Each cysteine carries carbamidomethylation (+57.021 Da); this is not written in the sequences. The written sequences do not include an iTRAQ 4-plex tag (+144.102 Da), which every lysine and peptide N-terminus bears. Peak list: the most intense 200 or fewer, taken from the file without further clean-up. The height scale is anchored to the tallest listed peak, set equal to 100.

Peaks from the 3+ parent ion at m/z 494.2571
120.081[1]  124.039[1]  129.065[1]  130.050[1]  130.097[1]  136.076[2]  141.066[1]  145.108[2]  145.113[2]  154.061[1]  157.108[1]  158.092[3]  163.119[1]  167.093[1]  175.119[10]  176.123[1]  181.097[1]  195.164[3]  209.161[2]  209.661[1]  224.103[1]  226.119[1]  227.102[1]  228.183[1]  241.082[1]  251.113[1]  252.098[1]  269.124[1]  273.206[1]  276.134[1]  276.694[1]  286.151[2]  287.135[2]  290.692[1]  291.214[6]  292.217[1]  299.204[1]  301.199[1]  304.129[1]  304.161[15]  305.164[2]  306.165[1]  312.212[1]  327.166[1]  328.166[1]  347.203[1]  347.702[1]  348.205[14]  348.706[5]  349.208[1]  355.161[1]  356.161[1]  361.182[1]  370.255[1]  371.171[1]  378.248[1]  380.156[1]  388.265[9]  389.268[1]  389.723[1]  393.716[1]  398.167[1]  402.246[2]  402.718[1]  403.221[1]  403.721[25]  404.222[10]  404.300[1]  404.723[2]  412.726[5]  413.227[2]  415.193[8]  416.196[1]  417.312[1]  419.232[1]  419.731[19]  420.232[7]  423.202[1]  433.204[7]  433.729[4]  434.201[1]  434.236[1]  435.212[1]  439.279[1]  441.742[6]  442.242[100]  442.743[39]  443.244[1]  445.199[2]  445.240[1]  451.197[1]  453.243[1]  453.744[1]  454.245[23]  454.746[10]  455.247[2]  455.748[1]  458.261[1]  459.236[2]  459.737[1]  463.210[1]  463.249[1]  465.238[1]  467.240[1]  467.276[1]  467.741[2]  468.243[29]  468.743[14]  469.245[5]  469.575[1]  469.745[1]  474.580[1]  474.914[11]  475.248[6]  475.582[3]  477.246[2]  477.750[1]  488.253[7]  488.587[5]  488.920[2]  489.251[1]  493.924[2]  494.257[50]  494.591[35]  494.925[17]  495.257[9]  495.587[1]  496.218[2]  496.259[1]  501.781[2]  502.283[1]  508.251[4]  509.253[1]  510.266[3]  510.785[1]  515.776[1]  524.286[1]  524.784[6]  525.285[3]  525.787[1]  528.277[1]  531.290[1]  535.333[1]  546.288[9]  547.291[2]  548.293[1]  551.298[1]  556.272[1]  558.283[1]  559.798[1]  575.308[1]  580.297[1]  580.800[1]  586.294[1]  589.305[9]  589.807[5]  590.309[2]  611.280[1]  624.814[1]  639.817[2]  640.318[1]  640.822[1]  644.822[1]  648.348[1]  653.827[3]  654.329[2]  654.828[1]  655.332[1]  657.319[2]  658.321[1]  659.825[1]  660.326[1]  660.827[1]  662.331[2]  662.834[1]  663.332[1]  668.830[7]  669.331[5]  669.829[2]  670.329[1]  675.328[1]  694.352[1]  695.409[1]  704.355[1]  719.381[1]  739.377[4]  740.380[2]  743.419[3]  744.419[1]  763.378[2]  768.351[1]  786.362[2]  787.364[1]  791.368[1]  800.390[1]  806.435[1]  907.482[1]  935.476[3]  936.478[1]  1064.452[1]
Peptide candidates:
1. KYDE(-h2o)ELEER	60%
2. KYDEE(-h2o)LEER	25%
3. none of these	15%
Positional isomers that this scan does not fully resolve.
From protein: Transgelin (TAGLN, Q01995) | Position in protein: 21-29
Peak annotations (first sequence):
Y immonium	136.076
y_1-H2O	157.108
y_1-NH3	158.092
y_1	175.119
y_1 iso1	176.123
b_1++	209.161
b_1++ iso1	209.661
y_2-H2O	286.151
y_2-NH3	287.135
b_2++	290.692
y_2	304.161
y_2 iso1	305.164
y_2 iso2	306.165
b_3++	348.205
b_3++ iso1	348.706
b_3++ iso2	349.208
b_4++	403.721
b_4++ iso1	404.222
b_4++ iso2	404.723
y_3-H2O	415.193
y_3-H2O iso1	416.196
b_1	417.312
y_3	433.204
y_7++	451.197
b_5-H2O++	459.236
b_5-H2O++ iso1	459.737
b_5++	468.243
b_5++ iso1	468.743
b_5++ iso2	469.245
b_5++ iso3	469.745
prec-H2O+++	488.253
prec-H2O+++ iso1	488.587
prec-H2O+++ iso2	488.920
prec-H2O+++ iso3	489.251
prec+++	494.257
prec+++ iso1	494.591
prec+++ iso2	494.925
prec+++ iso3	495.257
b_6-H2O++	515.776
b_6++	524.784
b_6++ iso1	525.285
b_6++ iso2	525.787
y_4-H2O	528.277
y_4	546.288
y_4 iso1	547.291
y_4 iso2	548.293
b_7-H2O++	580.297
b_7-NH3++	580.800
b_7++	589.305
b_7++ iso1	589.807
b_7++ iso2	590.309
b_8-H2O++	644.822
b_8++	653.827
b_8++ iso1	654.329
b_8++ iso2	654.828
b_8++ iso3	655.332
y_5-H2O	657.319
y_5-H2O iso1	658.321
y_5	675.328
b_3	695.409
y_6-H2O	768.351
y_6	786.362
y_6 iso1	787.364
b_4	806.435
a_5	907.482
b_5	935.476
b_5 iso1	936.478
y_8	1064.452

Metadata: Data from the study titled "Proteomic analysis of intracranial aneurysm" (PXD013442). Sample species: Homo sapiens. The sample: material: brain vessel tissue; groups in itraq mix: control and three intracranial aneurysm subgroups (pooled). Peptides were generated by digestion with trypsin. MS2 spectra: HCD, acquired on LTQ Orbitrap.